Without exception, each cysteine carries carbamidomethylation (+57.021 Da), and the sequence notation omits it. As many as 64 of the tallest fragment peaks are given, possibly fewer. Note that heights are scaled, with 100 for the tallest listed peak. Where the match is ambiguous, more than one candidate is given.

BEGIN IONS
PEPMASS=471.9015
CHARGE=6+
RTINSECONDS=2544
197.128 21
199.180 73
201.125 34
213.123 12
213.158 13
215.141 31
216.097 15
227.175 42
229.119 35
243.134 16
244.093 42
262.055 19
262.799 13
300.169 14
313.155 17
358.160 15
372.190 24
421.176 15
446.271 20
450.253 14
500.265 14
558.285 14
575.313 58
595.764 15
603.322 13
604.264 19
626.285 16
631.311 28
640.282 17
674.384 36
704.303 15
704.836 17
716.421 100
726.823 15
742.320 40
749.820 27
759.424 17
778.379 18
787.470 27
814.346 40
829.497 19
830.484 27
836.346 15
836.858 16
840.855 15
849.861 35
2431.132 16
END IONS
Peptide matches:
1. SGFEPASLKEEVGEEAIVELVENGKK with a calcium ion in place of two protons (+37.947 Da); the site is not settled - 40%
Neutral mass: 2825.365 Da
Identified fragments:
| m/z | ion |
|---|---|
| 300.169 | internal NGK |
| 421.176 | b(4) |
| 446.271 | y(4) |
| 450.253 | y(8)-NH3²⁺ |
| 558.285 | y(5)-NH3 |
| 575.313 | y(5) |
| 674.384 | y(6) |
| 749.820 | b(14)²⁺ |
| 787.470 | y(7) |
| 814.346 | b(15)²⁺ |
| 840.855 | b(16)-H2O²⁺ |
| 849.861 | b(16)²⁺ |

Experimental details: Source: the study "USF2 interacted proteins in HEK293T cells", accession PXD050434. The sample was obtained from Homo sapiens. The sample: strain: HEK293T; material: cells; genotype: overexpression of GFP-USF2; treatment: GFP-Trap pull-down (bait GFP-USF2); extract: GFP-Trap eluate. Protease for the digest: trypsin. Mass spectrometer Orbitrap Exploris 240, fragmentation HCD.